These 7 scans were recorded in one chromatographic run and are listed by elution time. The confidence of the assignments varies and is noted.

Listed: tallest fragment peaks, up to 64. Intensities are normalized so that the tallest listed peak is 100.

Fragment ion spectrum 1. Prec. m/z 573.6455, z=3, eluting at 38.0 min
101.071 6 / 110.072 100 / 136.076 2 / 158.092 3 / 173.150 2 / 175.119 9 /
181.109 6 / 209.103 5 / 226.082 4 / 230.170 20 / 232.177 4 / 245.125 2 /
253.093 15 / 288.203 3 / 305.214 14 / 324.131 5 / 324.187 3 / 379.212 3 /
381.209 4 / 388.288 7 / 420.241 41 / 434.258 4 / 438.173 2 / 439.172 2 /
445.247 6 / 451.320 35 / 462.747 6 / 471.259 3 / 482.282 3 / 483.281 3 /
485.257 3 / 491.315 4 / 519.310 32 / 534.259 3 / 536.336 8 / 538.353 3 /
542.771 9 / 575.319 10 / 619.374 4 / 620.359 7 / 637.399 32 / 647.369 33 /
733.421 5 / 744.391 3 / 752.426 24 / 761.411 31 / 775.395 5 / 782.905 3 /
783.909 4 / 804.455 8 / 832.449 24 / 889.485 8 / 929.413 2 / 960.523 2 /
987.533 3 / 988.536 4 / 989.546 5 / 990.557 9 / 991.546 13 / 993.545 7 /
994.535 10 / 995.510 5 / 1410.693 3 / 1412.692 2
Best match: [TMTpro]-DVTHEM[Oxidation]FSK[TMTpro] via the M+1 peak, 0.99
Theoretical neutral mass: 1716.9002 Da | Bonds covered: 7 of 8
Peaks accounted for:
* 110.072 = H immonium
* 305.214 = whole tag
* 379.212 = b4^2+
* 420.241 = b1
* 451.320 = y1
* 491.315 = a2
* 519.310 = b2
* 538.353 = y2
* 620.359 = b3
* 832.449 = y4

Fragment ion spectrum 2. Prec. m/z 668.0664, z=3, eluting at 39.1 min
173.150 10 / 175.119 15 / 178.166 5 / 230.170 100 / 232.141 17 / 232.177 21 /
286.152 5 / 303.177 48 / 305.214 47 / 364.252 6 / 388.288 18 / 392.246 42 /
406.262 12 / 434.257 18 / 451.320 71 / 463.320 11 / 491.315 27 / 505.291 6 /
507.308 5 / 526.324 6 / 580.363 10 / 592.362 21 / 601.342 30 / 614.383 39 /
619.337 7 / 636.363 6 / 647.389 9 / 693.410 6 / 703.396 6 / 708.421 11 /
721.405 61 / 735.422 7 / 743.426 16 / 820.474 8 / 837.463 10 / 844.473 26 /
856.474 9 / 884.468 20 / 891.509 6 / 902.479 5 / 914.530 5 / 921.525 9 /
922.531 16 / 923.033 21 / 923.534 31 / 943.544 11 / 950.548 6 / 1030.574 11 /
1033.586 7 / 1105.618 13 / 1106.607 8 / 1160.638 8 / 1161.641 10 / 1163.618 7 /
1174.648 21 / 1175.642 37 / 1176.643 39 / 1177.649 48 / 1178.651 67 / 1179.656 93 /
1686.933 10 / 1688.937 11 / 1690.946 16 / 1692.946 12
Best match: [TMTpro]-EANK[TMTpro]LEQEK[TMTpro] via the M+1 peak, 0.90
Theoretical neutral mass: 2000.1724 Da | Bonds covered: 8 of 8
Peaks accounted for:
* 305.214 = whole tag
* 406.262 = a1
* 434.257 = b1
* 451.320 = y1
* 505.291 = b2
* 526.324 = b4^2+
* 580.363 = y2
* 619.337 = b3
* 647.389 = b6^2+
* 708.421 = y3
* 837.463 = y4
* 950.548 = y5

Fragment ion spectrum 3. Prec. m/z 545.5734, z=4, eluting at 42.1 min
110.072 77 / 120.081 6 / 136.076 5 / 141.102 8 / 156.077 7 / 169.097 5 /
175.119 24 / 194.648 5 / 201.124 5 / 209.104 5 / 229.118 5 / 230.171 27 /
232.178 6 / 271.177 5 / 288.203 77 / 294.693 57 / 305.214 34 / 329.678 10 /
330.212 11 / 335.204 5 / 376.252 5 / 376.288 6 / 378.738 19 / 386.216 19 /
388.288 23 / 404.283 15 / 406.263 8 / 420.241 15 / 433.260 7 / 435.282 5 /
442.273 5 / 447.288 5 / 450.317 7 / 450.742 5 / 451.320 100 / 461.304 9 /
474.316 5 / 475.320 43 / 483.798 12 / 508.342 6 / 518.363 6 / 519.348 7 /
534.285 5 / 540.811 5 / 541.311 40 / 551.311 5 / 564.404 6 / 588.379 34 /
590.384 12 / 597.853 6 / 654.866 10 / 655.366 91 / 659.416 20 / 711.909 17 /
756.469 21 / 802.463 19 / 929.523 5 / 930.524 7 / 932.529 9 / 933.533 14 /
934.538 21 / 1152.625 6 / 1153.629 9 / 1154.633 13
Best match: [TMTpro]-DNK[TMTpro]DLDLPAHK[TMTpro] via the M+1 peak, 0.99
Theoretical neutral mass: 2177.2626 Da | Bonds covered: 10 of 10
Peaks accounted for:
* 110.072 = H immonium
* 141.102 = internal-PA-CO
* 169.097 = internal-PA
* 201.124 = internal-DL-CO
* 209.104 = internal-AH
* 229.118 = internal-DL
* 294.693 = y2^2+
* 305.214 = whole tag
* 330.212 = y3^2+
* 378.738 = y4^2+
* 420.241 = b1
* 435.282 = y5^2+
* 451.320 = y1
* 483.798 = b3^2+
* 534.285 = b2
* 541.311 = b4^2+
* 588.379 = y2
* 597.853 = b5^2+
* 655.366 = b6^2+
* 659.416 = y3
* 711.909 = b7^2+
* 756.469 = y4

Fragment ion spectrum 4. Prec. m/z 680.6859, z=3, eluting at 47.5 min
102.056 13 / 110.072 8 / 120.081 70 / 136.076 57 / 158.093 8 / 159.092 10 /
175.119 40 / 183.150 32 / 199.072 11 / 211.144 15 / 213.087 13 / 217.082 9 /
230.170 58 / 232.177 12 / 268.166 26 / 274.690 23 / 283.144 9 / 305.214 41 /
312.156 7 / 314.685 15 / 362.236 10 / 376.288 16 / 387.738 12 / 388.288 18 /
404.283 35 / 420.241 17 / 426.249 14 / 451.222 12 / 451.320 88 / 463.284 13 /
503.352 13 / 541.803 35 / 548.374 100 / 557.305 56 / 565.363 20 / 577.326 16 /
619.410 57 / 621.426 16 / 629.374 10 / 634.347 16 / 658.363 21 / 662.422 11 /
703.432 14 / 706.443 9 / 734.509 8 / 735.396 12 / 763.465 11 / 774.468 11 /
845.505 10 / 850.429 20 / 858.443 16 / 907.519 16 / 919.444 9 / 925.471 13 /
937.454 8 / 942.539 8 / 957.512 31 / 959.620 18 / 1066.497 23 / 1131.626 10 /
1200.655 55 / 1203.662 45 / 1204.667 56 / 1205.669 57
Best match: [TMTpro]-GTNGTDSEFYNPK[TMTpro] via the M+2 peak, 0.99
Theoretical neutral mass: 2037.0300 Da | Bonds covered: 11 of 12
Peaks accounted for:
* 102.056 = E immonium
* 120.081 = F immonium
* 136.076 = Y immonium
* 274.690 = y2^2+
* 305.214 = whole tag
* 362.236 = b1
* 451.320 = y1
* 463.284 = b2
* 548.374 = y2
* 577.326 = b3
* 634.347 = b4
* 662.422 = y3
* 735.396 = b5
* 850.429 = b6
* 919.444 = b7-H2O
* 937.454 = b7
* 1066.497 = b8

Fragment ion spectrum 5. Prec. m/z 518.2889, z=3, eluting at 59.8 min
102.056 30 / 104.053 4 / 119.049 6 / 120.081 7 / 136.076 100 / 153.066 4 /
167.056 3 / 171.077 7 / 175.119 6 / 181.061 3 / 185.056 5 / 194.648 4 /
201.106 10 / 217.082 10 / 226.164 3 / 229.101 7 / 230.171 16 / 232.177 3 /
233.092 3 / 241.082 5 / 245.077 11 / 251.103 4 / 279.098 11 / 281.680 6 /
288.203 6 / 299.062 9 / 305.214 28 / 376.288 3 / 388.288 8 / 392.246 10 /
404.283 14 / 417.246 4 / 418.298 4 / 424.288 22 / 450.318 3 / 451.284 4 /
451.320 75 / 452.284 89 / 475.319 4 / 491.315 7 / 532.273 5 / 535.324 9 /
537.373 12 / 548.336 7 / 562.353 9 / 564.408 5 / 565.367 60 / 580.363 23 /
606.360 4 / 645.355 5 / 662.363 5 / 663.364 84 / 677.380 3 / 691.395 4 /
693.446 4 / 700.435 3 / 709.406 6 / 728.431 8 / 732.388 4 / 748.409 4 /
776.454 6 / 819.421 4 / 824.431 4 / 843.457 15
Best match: [TMTpro]-FIYDEEK[TMTpro] via the M+1 peak, 0.99
Theoretical neutral mass: 1550.8478 Da | Bonds covered: 6 of 6
Peaks accounted for:
* 102.056 = E immonium
* 120.081 = F immonium
* 136.076 = Y immonium
* 217.082 = internal-DE-CO
* 226.164 = y1^2+
* 245.077 = internal-DE
* 251.103 = internal-YD-CO
* 279.098 = internal-YD
* 281.680 = y2-H2O^2+
* 305.214 = whole tag
* 424.288 = a1
* 451.320 = y1
* 452.284 = b1
* 537.373 = a2
* 562.353 = y2-H2O
* 565.367 = b2
* 580.363 = y2
* 691.395 = y3-H2O
* 700.435 = a3
* 709.406 = y3
* 728.431 = b3
* 824.431 = y4
* 843.457 = b4

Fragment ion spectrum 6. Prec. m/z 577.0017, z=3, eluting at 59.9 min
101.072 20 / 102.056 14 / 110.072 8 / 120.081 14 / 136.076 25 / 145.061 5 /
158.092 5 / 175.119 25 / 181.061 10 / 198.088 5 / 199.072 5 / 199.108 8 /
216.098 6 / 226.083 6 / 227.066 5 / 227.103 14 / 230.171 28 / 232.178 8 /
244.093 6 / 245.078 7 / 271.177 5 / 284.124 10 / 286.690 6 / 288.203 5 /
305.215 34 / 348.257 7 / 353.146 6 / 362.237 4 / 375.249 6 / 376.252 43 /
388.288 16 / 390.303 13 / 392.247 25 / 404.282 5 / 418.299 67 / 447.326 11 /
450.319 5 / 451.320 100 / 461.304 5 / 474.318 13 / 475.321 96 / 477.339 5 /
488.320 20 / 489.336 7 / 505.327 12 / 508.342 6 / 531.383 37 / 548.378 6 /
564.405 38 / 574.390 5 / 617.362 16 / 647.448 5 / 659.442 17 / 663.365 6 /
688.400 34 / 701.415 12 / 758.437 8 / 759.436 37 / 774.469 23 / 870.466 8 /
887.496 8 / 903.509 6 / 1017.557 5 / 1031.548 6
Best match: [TMTpro]-LLQDENM[Oxidation]LK[TMTpro] via the M+1 peak, 0.99
Theoretical neutral mass: 1726.9785 Da | Bonds covered: 8 of 8
Peaks accounted for:
* 101.072 = Q immonium
* 102.056 = E immonium
* 305.215 = whole tag
* 390.303 = a1
* 418.299 = b1
* 451.320 = y1
* 531.383 = b2
* 564.405 = y2
* 659.442 = b3
* 774.469 = b4
* 903.509 = b5
* 1017.557 = b6

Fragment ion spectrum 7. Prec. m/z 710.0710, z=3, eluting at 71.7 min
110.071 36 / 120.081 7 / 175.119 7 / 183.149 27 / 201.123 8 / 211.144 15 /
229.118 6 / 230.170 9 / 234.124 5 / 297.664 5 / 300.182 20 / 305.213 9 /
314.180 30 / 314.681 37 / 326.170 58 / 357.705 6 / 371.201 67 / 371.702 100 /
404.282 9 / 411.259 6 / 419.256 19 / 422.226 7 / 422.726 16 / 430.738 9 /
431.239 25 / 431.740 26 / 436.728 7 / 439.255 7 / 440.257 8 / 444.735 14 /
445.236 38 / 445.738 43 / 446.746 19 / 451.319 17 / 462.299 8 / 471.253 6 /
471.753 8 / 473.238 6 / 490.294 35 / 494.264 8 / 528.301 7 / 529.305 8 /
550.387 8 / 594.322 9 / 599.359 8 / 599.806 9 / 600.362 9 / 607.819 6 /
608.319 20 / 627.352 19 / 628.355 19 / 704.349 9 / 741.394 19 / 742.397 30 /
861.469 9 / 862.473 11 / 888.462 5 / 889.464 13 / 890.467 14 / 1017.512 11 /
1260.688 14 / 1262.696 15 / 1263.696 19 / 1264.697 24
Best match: [TMTpro]-AAM[Oxidation]LQGVSEVAEAVK[TMTpro] via the M+1 peak, 0.25; else [TMTpro]-HSVGGC[Carbamidomethyl]K[TMTpro]DEVK[TMTpro], 0.05; else anything else, 0.70
Peaks accounted for (best match):
* 305.213 = whole tag
* 411.259 = y5^2+
* 451.319 = y1
* 550.387 = y2
* 594.322 = b3

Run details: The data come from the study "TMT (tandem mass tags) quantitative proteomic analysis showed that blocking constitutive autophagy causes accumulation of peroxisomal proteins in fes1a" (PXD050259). The sample was prepared from Arabidopsis thaliana. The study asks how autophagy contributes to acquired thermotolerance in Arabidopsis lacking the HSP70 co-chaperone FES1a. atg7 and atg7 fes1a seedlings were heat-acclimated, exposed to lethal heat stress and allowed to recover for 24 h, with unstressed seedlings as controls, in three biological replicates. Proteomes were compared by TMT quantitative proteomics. Nine-day-old seedlings were lysed in SDT buffer, digested with trypsin by FASP, and 100 µg peptides per sample were TMT-labelled. The pooled peptides were fractionated and analysed by LC-MS/MS on a Q Exactive HF. Recorded for this sample: material: seedlings; medium: MS solid medium. Proteolytic enzyme: trypsin. Acquired on Q Exactive HF with HCD.